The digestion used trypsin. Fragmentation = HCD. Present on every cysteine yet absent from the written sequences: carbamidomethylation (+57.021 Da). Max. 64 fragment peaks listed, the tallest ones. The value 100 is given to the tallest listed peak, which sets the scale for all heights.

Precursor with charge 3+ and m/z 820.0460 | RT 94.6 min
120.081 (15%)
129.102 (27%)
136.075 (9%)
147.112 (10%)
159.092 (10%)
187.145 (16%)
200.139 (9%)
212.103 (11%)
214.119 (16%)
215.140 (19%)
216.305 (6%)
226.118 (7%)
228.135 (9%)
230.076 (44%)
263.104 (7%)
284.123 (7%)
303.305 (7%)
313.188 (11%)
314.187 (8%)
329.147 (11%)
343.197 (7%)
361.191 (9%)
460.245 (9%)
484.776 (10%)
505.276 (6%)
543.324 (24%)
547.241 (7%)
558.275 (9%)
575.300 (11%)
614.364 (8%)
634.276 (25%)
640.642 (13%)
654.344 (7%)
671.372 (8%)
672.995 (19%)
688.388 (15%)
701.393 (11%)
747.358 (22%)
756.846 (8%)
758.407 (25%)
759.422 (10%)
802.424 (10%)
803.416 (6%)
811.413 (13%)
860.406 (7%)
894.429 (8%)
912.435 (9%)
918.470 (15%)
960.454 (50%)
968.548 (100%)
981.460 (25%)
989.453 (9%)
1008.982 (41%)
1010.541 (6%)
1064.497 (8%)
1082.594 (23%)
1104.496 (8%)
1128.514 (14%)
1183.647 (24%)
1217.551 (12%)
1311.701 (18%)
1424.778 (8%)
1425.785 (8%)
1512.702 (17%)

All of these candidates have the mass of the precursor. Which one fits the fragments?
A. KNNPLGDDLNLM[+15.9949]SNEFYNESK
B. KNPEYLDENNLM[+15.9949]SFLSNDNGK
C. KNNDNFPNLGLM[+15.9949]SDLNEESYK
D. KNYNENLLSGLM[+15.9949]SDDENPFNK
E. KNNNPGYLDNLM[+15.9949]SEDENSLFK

B, KNPEYLDENNLM[+15.9949]SFLSNDNGK.

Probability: 0.99
Fragment annotation: [(147.112, "y(1)"), (547.241, "y(5)"), (634.276, "y(6)"), (747.358, "y(7)"), (894.429, "y(8)"), (981.460, "y(9)"), (860.406, "b(7)"), (989.453, "b(8)"), (1217.551, "b(10)"), (129.102, "y(1)-H2O"), (1064.497, "y(10)-CH4SO"), (226.118, "b(2)-NH3"), (120.081, "immonium F"), (136.075, "immonium Y")]